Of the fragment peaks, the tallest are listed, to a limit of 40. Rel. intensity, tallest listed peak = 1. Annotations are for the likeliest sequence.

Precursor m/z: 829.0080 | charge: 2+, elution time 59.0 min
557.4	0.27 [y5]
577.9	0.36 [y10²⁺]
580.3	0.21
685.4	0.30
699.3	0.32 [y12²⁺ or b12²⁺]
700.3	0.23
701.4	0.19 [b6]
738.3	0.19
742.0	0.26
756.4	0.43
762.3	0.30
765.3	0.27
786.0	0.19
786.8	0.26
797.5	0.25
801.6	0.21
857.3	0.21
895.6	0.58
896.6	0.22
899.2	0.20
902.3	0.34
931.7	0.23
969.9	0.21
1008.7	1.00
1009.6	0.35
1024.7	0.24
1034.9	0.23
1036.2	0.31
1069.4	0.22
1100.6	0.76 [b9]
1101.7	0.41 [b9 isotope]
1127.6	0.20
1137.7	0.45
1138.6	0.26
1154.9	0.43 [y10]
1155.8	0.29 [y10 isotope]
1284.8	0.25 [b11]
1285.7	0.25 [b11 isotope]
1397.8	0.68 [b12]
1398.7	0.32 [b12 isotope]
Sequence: LFLEPTRKDIALLK
Certainty: firm
Chemical formula: C78H133N19O20
Matched intensity: 35%
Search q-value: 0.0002
Species: Homo sapiens
Measured neutral mass: 1656.001 Da

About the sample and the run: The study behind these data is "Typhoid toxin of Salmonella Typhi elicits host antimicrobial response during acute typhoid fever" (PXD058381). This one is from Homo sapiens. Recorded for this sample: material: blood plasma, immunodepleted of 14 abundant proteins. For digestion, trypsin was used. Recorded with CID fragmentation (instrument: LTQ Orbitrap Elite). Expect fragment mass errors of up to 0.5 m/z.